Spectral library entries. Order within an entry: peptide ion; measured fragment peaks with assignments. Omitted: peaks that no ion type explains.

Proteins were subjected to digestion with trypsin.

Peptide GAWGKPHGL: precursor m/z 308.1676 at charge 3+
peak_mz 101.072 int 100 annotation a2
peak_mz 110.071 int 15 annotation immonium H
peak_mz 159.090 int 90 annotation immonium W
peak_mz 189.122 int 10 annotation y2
peak_mz 292.140 int 4 annotation int. PHG
peak_mz 326.182 int 22 annotation y3
peak_mz 405.225 int 28 annotation y4-H2O
peak_mz 420.235 int 10 annotation int. GKPH
peak_mz 423.236 int 50 annotation y4
peak_mz 608.351 int 48 annotation y6
peak_mz 777.406 int 26 annotation y7-NH3
peak_mz 794.437 int 14 annotation y7
Confidence: 99%

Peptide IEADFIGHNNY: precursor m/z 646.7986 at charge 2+
peak_mz 110.071 int 15 annotation immonium H
peak_mz 120.081 int 28 annotation immonium F
peak_mz 136.076 int 20 annotation immonium Y
peak_mz 215.139 int 100 annotation a2
peak_mz 243.134 int 51 annotation b2
peak_mz 316.114 int 6 annotation int. EAD
peak_mz 587.223 int 8 annotation y5-NH3
peak_mz 604.247 int 23 annotation y5
peak_mz 717.330 int 11 annotation y6
peak_mz 864.405 int 12 annotation y7
peak_mz 979.429 int 10 annotation y8
peak_mz 1033.443 int 13 annotation y9-NH3
peak_mz 1050.464 int 26 annotation y9
peak_mz 1161.509 int 7 annotation y10-H2O
peak_mz 1179.502 int 9 annotation y10
Confidence: 99%

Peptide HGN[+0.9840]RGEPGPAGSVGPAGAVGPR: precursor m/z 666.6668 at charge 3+
peak_mz 102.055 int 4 annotation immonium E
peak_mz 110.071 int 21 annotation immonium H
peak_mz 155.082 int 8 annotation int. PG
peak_mz 175.120 int 3 annotation y1
peak_mz 428.261 int 4 annotation y4
peak_mz 556.321 int 14 annotation y6
peak_mz 624.288 int 3 annotation a6
peak_mz 627.361 int 13 annotation y7
peak_mz 652.280 int 16 annotation b6
peak_mz 724.411 int 61 annotation y8
peak_mz 781.432 int 100 annotation y9
peak_mz 880.503 int 28 annotation y10
peak_mz 1090.504 int 39 annotation a12
peak_mz 1100.485 int 6 annotation b12-H2O
peak_mz 1118.498 int 98 annotation b12
peak_mz 1189.574 int 17 annotation a13
peak_mz 1217.568 int 29 annotation b13
peak_mz 1274.588 int 26 annotation b14
peak_mz 1688.890 int 4 annotation y19
peak_mz 1860.934 int 23 annotation y21
Confidence: 90%

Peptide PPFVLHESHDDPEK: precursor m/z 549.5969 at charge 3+
peak_mz 102.057 int 11 annotation immonium E
peak_mz 110.071 int 41 annotation immonium H
peak_mz 120.080 int 15 annotation immonium F
peak_mz 129.101 int 71 annotation y1-H2O
peak_mz 147.113 int 39 annotation y1
peak_mz 199.108 int 14 annotation int. PE-CO
peak_mz 217.132 int 26 annotation int. PF-CO
peak_mz 227.103 int 24 annotation int. PE
peak_mz 245.130 int 31 annotation int. PF
peak_mz 276.159 int 9 annotation y2
peak_mz 344.197 int 26 annotation int. PFV
peak_mz 368.122 int 9 annotation int. HDD
peak_mz 373.209 int 90 annotation y3
peak_mz 441.250 int 12 annotation b4
peak_mz 488.235 int 9 annotation y4
peak_mz 554.334 int 19 annotation b5
peak_mz 691.393 int 18 annotation b6
peak_mz 740.320 int 16 annotation y6
peak_mz 820.437 int 15 annotation b7
peak_mz 827.353 int 22 annotation y7
peak_mz 907.467 int 7 annotation b8
peak_mz 956.395 int 22 annotation y8
peak_mz 1093.456 int 39 annotation y9
peak_mz 1159.549 int 19 annotation b10
peak_mz 1256.567 int 12 annotation b11-H2O
peak_mz 1274.580 int 100 annotation b11
peak_mz 1305.608 int 23 annotation y11
peak_mz 1371.640 int 6 annotation b12
peak_mz 1452.678 int 23 annotation y12
peak_mz 1500.679 int 7 annotation b13
peak_mz 1549.730 int 58 annotation y13
Confidence: 99%